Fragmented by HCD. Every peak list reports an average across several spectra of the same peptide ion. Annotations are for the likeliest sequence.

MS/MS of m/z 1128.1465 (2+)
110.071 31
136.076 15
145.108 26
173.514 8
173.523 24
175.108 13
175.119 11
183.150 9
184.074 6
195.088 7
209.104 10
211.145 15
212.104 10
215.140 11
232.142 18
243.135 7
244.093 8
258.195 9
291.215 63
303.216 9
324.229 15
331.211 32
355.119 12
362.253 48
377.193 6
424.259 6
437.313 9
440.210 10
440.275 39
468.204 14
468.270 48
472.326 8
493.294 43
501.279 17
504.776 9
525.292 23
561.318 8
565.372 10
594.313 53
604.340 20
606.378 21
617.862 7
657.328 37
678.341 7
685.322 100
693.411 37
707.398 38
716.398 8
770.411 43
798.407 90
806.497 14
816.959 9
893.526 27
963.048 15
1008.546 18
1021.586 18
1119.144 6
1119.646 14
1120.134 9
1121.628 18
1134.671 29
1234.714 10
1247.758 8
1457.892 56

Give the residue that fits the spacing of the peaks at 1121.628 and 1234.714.
The residue matching the gap of 113.086 is leucine or isoleucine (L/I), residue mass 113.084.

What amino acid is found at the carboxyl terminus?
Lysine, i.e. K.

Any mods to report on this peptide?
Yes. Modification entry: an iTRAQ 4-plex tag on the N-terminus, carbamidomethylation on C5 and an iTRAQ 4-plex tag on K18.

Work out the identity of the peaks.
ion	m/z
H immonium	110.071
tag ion	145.108
internal-IP-CO	183.150
internal-HG	195.088
internal-IP	211.145
b1	232.142
y1	291.215
a2	303.216
internal-IPL	324.229
b2	331.211
internal-HGC(+57.02)	355.119
y2	362.253
internal-IPLI	437.313
a3	440.275
internal-HGC(+57.02)I	468.204
b3	468.270
y3	493.294
b4	525.292
b9^2	561.318
internal-PLILQ	565.372
y4	606.378
b10^2	617.862
a5	657.328
b5	685.322
y5	693.411
b12-H2O^2	716.398
a6	770.411
b6	798.407
y6	806.497
b14-NH3^2	816.959
y7	893.526
y16^2	963.048
b8	1008.546
y8	1021.586
prec-H2O^2	1119.144
prec-NH3^2	1119.646
prec-NH3^2 isotope	1120.134
b9	1121.628
y9	1134.671
b10	1234.714
y10	1247.758
y12	1457.892

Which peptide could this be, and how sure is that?
(+144.10)-SVHGC(+57.02)IPLILQSLSLMAK(+144.10)
How sure: secure, 99%